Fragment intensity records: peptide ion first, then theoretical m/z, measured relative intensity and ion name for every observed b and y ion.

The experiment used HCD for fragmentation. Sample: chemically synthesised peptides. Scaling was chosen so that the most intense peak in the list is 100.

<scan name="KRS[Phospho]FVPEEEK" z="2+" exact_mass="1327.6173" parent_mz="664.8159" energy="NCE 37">
<moz>147.113 276.155 285.203 405.198 462.721 527.242 534.241 631.293 698.339 730.362 877.430 924.434 1053.476</moz>
<i>53 39 15 19 5 6 9 100 46 5 5 13 10</i>
<ion>"y1+" "y2+" "b2+" "y3+" "b7++" "b8++" "y4+" "y5+" "b5+" "y6+" "y7+" "b7+" "b8+"</ion>
</scan>

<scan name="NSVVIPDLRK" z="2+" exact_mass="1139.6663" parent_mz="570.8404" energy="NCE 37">
<moz>147.113 202.082 301.151 303.214 314.692 371.235 400.219 416.298 531.325 610.356 628.378 741.462 840.530 939.599 1026.631</moz>
<i>1 34 73 3 8 2 16 100 4 2 74 36 58 11 1</i>
<ion>"y1+" "b2+" "b3+" "y2+" "y5++" "y6++" "b4+" "y3+" "y4+" "b6+" "y5+" "y6+" "y7+" "y8+" "y9+"</ion>
</scan>

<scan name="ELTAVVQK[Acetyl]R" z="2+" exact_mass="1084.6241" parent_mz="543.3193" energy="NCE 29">
<moz>175.119 243.134 286.679 336.214 344.182 345.224 415.219 422.256 473.283 514.287 572.352 671.420 742.457 843.505</moz>
<i>19 20 5 3 5 13 5 10 41 4 100 65 41 73</i>
<ion>"y1+" "b2+" "y4++" "y5++" "b3+" "y2+" "b4+" "y7++" "y3+" "b5+" "y4+" "y5+" "y6+" "y7+"</ion>
</scan>

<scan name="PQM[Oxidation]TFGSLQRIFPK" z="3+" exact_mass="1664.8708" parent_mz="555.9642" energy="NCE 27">
<moz>147.113 226.119 244.166 373.154 391.234 451.285 474.202 494.801 523.311 581.787 596.846 621.270 638.329 647.369 711.864 720.887 765.324 784.916 788.478 901.562 1045.615 1192.684</moz>
<i>11 58 66 13 11 2 3 3 18 23 50 2 47 35 55 100 3 39 6 3 5 3</i>
<ion>"y1+" "b2+" "y2+" "b3+" "y3+" "y7++" "b4+" "y8++" "y9++" "b10++" "y10++" "b5+" "b11++" "y11++" "b12++" "y12++" "b7+" "y13++" "y6+" "y7+" "y9+" "y10+"</ion>
</scan>

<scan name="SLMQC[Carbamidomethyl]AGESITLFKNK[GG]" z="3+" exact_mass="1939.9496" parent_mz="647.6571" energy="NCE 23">
<moz>201.123 261.156 325.685 332.164 375.199 382.227 432.751 460.222 489.293 503.294 532.809 597.330 620.253 625.841 650.362 661.359 691.290 741.375 763.446 805.404 840.908 864.494 870.924 927.466 964.386 977.578 1064.610 1077.470 1178.518</moz>
<i>50 9 1 10 9 8 19 9 5 18 4 2 6 8 71 14 4 39 32 48 9 53 100 3 17 3 4 3 5</i>
<ion>"b2+" "y1+" "y4++" "b3+" "y2+" "y5++" "y6++" "b4+" "y7++" "y3+" "y8++" "y9++" "b5+" "y10++" "y4+" "y11++" "b6+" "y12++" "y5+" "y13++" "b15++" "y6+" "y14++" "y15++" "b9+" "y7+" "y8+" "b10+" "b11+"</ion>
</scan>

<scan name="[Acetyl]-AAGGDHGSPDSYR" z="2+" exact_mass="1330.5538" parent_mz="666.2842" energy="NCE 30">
<moz>175.119 185.092 242.114 299.135 338.182 425.214 459.707 517.220 545.731 551.221 574.242 608.242 609.760 637.294 695.274 724.326 781.348 907.354 918.406 994.386 1033.433 1090.455 1147.476 1218.513</moz>
<i>48 28 30 7 7 58 65 13 14 30 42 16 59 50 18 22 100 14 24 4 6 5 9 5</i>
<ion>"y1+" "b2+" "b3+" "b4+" "y2+" "y3+" "y8++" "y9++" "y10++" "b6+" "y11++" "b7+" "y12++" "y5+" "b8+" "y6+" "y7+" "b10+" "y8+" "b11+" "y9+" "y10+" "y11+" "y12+"</ion>
</scan>

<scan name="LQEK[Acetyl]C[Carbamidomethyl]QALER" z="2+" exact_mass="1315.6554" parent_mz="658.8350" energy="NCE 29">
<moz>175.119 242.150 304.162 371.193 417.246 473.742 488.283 538.264 541.298 602.293 616.341 701.329 776.372 946.477 1075.520 1203.579</moz>
<i>14 43 13 9 13 5 16 4 5 9 15 1 50 33 100 3</i>
<ion>"y1+" "b2+" "y2+" "b3+" "y3+" "y7++" "y4+" "y8++" "b4+" "y9++" "y5+" "b5+" "y6+" "y7+" "y8+" "y9+"</ion>
</scan>

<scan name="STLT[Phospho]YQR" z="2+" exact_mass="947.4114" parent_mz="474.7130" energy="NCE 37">
<moz>175.119 189.087 303.178 431.197 466.241 647.255</moz>
<i>84 59 49 6 100 6</i>
<ion>"y1+" "b2+" "y2+" "y6++" "y3+" "y4+"</ion>
</scan>

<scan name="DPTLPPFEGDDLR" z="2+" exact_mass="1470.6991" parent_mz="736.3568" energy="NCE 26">
<moz>213.087 288.203 314.135 427.219 474.725 523.251 524.271 575.278 948.442 1045.495 1158.579</moz>
<i>1 8 18 9 2 61 2 2 9 100 3</i>
<ion>"b2+" "y2+" "b3+" "b4+" "y8++" "y9++" "b5+" "y5+" "y8+" "y9+" "y10+"</ion>
</scan>